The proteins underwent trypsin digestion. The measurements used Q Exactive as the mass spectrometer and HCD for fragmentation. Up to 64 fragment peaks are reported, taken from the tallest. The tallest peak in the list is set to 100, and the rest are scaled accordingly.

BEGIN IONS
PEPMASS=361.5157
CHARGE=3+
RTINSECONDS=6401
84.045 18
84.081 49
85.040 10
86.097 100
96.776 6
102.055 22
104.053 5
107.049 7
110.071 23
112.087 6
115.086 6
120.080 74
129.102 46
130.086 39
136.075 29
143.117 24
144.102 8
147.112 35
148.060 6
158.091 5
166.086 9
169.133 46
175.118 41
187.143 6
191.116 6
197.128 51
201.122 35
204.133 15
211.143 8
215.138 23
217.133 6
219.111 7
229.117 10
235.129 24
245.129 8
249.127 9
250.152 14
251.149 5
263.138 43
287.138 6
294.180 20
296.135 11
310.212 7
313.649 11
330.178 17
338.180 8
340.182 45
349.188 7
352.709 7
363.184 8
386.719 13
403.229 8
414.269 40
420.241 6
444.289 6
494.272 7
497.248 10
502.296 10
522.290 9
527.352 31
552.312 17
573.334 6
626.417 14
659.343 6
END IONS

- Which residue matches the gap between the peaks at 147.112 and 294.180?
  Between the peaks lies a gap of 147.068, matching phenylalanine (F), for which the residue mass is 147.068.

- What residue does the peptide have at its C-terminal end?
  That is lysine (K).

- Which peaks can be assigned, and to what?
  imm(E-H2O) at 84.045; imm(K-NH3) at 84.081; imm(L/I) at 86.097; imm(E) at 102.055; imm(M) at 104.053; imm(H) at 110.071; imm(F) at 120.080; y1-H2O at 129.102; y1-NH3 at 130.086; imm(Y) at 136.075; y1 at 147.112; y3++ at 197.128; y2 at 294.180; y5++ at 330.178; precursor-CH4SO+++ at 340.182; y6++ at 386.719; b4-CH4SO at 497.248; y4 at 522.290; y5 at 659.343

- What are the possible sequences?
  M(ox)YLHEVFK
Posterior probability: 99%
Alternatives: none